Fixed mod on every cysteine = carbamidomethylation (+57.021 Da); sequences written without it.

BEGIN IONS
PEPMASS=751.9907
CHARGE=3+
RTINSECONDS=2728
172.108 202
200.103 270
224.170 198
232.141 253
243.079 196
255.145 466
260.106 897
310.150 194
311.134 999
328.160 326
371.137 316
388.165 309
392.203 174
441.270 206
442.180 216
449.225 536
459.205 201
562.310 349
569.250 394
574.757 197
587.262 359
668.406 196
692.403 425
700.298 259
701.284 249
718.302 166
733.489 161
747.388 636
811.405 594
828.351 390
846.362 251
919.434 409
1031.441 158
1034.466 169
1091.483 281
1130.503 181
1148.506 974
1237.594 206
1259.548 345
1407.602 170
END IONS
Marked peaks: {"255.145": "y2 +HV", "392.203": "y3 +H", "449.225": "y4 +G", "562.310": "y5 +L", "747.388": "y8 +GGA", "919.434": "y10 +GD", "1034.466": "y11 +D", "1091.483": "y12 +G", "1148.506": "y13 +G", "574.757": "y13^2", "1407.602": "y15 +MQ", "200.103": "b2 +QA", "328.160": "b3 +Q", "459.205": "b4 +M", "587.262": "b5 +Q", "718.302": "b6 +M", "846.362": "b7 +Q", "1130.503": "y13-H2O", "1259.548": "y14-NH3", "310.150": "b3-H2O", "311.134": "b3-NH3", "442.180": "b4-NH3", "569.250": "b5-H2O", "700.298": "b6-H2O", "701.284": "b6-NH3", "828.351": "b7-H2O", "172.108": "a2", "260.106": "int. QM", "388.165": "int. QMQ"}
Possible sequences:
1) QAQMQMQMQGGDGDGGALGHHV at M+1 (90%)
Modified residues: none; Cleavages seen: 15 of 21; From protein: Septin-2 (SEPTIN2, Q15019); Location: 340-361; Protein's organism: Homo sapiens; Neutral mass: 2252.950 Da (M+1 peak); Stretches of unproven order: Q1-A2, M8-Q9, G13-D14, G15-A17, H21-V22

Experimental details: Sample from Homo sapiens. Note that fragmentation was by HCD.